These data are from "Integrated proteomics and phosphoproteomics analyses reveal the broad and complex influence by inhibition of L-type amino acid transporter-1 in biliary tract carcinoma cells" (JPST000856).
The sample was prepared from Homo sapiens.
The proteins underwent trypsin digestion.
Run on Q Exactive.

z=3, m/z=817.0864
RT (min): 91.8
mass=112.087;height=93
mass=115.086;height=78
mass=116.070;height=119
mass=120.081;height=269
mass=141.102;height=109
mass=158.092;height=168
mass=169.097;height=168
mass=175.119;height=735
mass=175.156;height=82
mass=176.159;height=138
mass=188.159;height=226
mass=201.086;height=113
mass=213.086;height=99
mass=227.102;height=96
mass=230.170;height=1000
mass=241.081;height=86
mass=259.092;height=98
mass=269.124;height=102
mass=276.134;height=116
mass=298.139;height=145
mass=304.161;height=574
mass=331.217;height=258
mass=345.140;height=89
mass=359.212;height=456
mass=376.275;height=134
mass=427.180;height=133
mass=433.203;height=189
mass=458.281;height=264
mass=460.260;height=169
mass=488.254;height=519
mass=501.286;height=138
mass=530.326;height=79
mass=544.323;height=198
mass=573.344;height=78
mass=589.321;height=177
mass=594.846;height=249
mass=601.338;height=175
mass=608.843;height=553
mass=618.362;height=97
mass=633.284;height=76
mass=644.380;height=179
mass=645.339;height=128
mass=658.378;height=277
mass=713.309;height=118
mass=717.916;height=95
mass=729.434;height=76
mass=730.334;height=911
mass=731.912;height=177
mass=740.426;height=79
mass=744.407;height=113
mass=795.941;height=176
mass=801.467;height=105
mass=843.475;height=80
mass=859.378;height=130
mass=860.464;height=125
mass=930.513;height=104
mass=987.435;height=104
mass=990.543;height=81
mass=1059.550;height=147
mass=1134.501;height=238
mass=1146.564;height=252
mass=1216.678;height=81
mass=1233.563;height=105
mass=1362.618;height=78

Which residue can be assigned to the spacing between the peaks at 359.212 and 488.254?
It works out to 129.042, which fits glutamate (E) (residue mass 129.043).

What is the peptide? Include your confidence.
1) [TMT6plex]-EEIK[TMT6plex]EEVFQEPAEEER (0.99)

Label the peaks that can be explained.
175.119 → y1 +R
304.161 → y2 +E
433.203 → y3 +E
633.284 → y5 +AE
730.334 → y6 +P
859.378 → y7 +E
987.435 → y8 +Q
1134.501 → y9 +F
1233.563 → y10 +V
1362.618 → y11 +E
359.212 → b1 +[TMT6plex]-E
488.254 → b2 +E
601.338 → b3 +I
544.323 → b5(2+) +K[TMT6plex]E
1216.678 → b6 +E
608.843 → b6(2+)
658.378 → b7(2+) +V
731.912 → b8(2+) +F
795.941 → b9(2+) +Q
860.464 → b10(2+) +E
158.092 → y1-NH3
713.309 → y6-NH3
331.217 → a1
460.260 → a2
573.344 → a3
141.102 → int PA-CO
169.097 → int PA
201.086 → int AE
227.102 → int EP
241.081 → int EE-H2O
259.092 → int EE
276.134 → int FQ
298.139 → int EPA
427.180 → int EPAE
729.434 → int EIK[TMT6plex]E
112.087 → imm(R-NH3)
120.081 → imm(F)
230.170 → cleaved tag

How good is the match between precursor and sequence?
Calc. m/z 817.0881, error -2.1 ppm.

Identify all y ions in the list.
y1, y2, y3, y5, y6, y7, y8, y9, y10 and y11.

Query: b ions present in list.
b1, b2, b3, b5, b6, b7, b8, b9 and b10.

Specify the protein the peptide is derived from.
RNA-binding protein 27 (RBM27, Q9P2N5), residues 96 to 111.